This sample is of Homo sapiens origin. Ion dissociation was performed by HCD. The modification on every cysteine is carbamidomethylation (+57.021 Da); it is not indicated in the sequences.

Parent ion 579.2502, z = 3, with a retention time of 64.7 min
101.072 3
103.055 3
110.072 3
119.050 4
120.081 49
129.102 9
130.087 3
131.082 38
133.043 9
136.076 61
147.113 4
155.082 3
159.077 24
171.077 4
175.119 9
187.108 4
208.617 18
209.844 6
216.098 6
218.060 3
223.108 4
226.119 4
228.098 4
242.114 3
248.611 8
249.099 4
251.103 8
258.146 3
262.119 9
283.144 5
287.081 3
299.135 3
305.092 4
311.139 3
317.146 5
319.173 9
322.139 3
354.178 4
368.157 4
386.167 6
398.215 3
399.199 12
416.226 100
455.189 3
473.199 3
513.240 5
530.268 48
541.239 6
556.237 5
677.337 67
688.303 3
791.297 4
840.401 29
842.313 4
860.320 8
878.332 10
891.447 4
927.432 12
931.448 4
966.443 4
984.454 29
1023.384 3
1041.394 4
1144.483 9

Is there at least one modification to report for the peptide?
No, nothing to report.

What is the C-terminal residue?
Arginine, R.

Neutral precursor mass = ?
Computed: 1734.729 Da. Method: (m/z − 1.00728) × 3.

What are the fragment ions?
175.119  y1 +R
319.173  y3 +GS
416.226  y4 +P
208.617  y4(2+)
530.268  y5 +N
677.337  y6 +F
840.401  y7 +Y
927.432  y8 +S
984.454  y9 +G
1144.483  y10 +C
159.077  b2 +SA
216.098  b3 +G
317.146  b4 +T
398.215  y4-H2O
399.199  y4-NH3
513.240  y5-NH3
966.443  y9-H2O
299.135  b4-H2O
386.167  b5-H2O
473.199  b6-H2O
791.297  b9-H2O
878.332  b10-H2O
1041.394  b11-H2O
131.082  a2
155.082  int PG
218.060  int CG
223.108  int SY-CO
242.114  int PGS
251.103  int SY
262.119  int FN
283.144  int YF-CO
287.081  int CGS-H2O
305.092  int CGS
311.139  int YF
120.081  imm. F
133.043  imm. C(cam)
136.076  imm. Y

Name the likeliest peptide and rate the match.
SAGTSSTCGSYFNPGSR - 99%

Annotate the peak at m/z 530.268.
m/z 530.268 = y5; the last 5 residues (NPGSR), charge 1+.

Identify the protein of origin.
Pancreatic alpha-amylase (AMY2A, P04746), residues 123 to 139 (other genes whose proteins hold it: 4).

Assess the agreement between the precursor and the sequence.
Calc. m/z 579.2495, error +1.2 ppm.

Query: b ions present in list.
b2, b3 and b4.